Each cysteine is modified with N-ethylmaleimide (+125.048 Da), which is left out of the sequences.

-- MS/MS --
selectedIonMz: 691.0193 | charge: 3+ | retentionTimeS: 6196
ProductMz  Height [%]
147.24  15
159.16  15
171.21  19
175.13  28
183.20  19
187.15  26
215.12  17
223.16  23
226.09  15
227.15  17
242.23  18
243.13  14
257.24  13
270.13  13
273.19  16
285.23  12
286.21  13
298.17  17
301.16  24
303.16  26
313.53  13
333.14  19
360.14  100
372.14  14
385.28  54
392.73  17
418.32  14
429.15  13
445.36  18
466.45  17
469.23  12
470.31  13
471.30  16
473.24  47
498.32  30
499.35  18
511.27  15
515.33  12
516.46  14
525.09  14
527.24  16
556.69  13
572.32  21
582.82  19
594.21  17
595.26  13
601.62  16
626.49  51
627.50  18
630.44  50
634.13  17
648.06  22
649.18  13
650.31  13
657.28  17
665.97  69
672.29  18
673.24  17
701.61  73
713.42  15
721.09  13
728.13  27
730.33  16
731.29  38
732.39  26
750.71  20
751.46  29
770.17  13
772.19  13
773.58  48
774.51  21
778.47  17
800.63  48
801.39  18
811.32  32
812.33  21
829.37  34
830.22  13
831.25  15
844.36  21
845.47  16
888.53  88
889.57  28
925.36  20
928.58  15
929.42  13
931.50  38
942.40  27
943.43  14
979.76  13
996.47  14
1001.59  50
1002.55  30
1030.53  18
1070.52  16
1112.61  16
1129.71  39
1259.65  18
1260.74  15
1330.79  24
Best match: YHQCATIQLDFQLPIR
How sure: secure
PTMs: only the fixed ones | Calculated mass: 2070.0357 Da | Precursor mass error: +0.2 ppm | Backbone bonds with an ion: 12 of 15 | Order not fixed by the main ion series: Y1-H2, A5-T6, P14-I15
Annotation: 175.13 -> y1, 385.28 -> y3, 498.32 -> y4, 626.49 -> y5, 773.58 -> y6, 888.53 -> y7, 1001.59 -> y8, 1129.71 -> y9, 301.16 -> b2, 429.15 -> b3, 215.12 -> b3(2+), 657.28 -> b4, 829.37 -> b6, 942.40 -> b7, 1070.52 -> b8, 811.32 -> b6-H2O, 925.36 -> b7-NH3, 273.19 -> a2, 627.50 -> y5 13C, 774.51 -> y6 13C, 830.22 -> b6 13C, 889.57 -> y7 13C, 943.43 -> b7 13C, 1002.55 -> y8 13C

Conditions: Species in the dataset: Homo sapiens and Mus musculus. The study asks whether disrupting selenocysteine metabolism upstream of GPX4 drives oxidative cell death, measuring protein S-cysteinylation. PSTK-knockout human HT-1080 cells and Txnrd1-knockout mouse Pfa1 cells were treated with or without buthionine sulfoximine to deplete glutathione, in the presence of liproxstatin-1, and cysteinylated, NEM-capped and unmodified cysteines were quantified in the same run. Peptides were produced with trypsin as the protease. Spectra from Orbitrap Fusion Lumos, fragmentation method HCD. Fragment tolerance: 0.5 m/z.